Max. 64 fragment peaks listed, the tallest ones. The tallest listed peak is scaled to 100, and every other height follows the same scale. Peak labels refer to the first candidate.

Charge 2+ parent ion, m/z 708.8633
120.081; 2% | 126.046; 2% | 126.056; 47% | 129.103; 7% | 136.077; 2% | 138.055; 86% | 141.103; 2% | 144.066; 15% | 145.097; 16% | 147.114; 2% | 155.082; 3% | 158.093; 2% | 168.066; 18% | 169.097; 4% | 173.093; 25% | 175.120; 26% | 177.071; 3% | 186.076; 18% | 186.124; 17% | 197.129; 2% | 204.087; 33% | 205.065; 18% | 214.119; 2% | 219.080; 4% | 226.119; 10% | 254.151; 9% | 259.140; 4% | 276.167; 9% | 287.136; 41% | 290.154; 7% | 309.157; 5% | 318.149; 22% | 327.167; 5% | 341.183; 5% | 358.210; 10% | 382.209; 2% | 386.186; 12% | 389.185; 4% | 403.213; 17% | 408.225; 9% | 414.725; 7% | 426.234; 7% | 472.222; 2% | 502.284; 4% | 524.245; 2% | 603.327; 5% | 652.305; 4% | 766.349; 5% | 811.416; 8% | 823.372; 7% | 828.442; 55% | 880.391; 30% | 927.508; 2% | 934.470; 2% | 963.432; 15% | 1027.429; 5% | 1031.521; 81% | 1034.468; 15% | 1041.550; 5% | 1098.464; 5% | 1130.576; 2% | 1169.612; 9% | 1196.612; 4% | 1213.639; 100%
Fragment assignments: ox HexNAc fragment 138.055, ox HexNAc fragment 144.066, a2 145.097, b2-H2O 155.082, y1-NH3 158.093, ox HexNAc-2H2O 168.066, b2 173.093, y1 175.120, ox HexNAc-H2O 186.076, internal NV-CO 186.124, internal VP 197.129, ox HexNAc 204.087, internal NV 214.119, internal PQ 226.119, a3 259.140, b3 287.136, internal PQT-H2O 309.157, internal PQT 327.167, internal ANVP 382.209, y3-NH3 386.186, y3 403.213, y7^2+ 414.725, internal VPQT 426.234, y4 502.284, y5 603.327, y7 828.442, y8 927.508, y9 1041.550, Y0 1213.639
Putative peptide: TANVPQTVPMR plus O-linked sugar of composition HexNAc1 (+203.079 Da), site not determined 90%

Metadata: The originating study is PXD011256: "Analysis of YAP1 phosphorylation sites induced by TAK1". Species of origin: Homo sapiens. Conditions of this sample: strain: HEK293T; material: cells; genotype: Flag-YAP with HA-TAK1 overexpression; extract: anti-Flag immunoprecipitate (YAP). The protease used was trypsin. Spectra were acquired by HCD fragmentation; the instrument was LTQ Orbitrap Elite.